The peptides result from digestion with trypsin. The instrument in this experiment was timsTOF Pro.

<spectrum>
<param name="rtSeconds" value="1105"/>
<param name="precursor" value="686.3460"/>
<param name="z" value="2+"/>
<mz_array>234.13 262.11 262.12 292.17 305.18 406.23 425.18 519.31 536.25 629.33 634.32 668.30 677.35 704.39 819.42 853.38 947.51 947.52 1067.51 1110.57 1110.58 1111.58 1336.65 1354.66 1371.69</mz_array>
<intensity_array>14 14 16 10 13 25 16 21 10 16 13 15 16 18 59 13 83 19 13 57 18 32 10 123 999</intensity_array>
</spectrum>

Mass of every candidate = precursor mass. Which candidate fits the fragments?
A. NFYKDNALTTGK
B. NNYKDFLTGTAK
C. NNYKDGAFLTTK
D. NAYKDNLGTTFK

Answer: A, NFYKDNALTTGK. Number of matched b and y ions: 13 for A, 1 for B, 1 for C and 1 for D.

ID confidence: confident
Fragment ions:
* 305.18 = y3
* 406.23 = y4
* 519.31 = y5
* 704.39 = y7
* 819.42 = y8
* 947.52 = y9
* 1110.58 = y10
* 629.33 = y11++
* 262.12 = b2
* 425.18 = b3
* 668.30 = b5
* 853.38 = b7
* 1067.51 = b9
* 536.25 = b4-NH3
* 234.13 = a2
* 677.35 = precursor-H2O++
* 1371.69 = precursor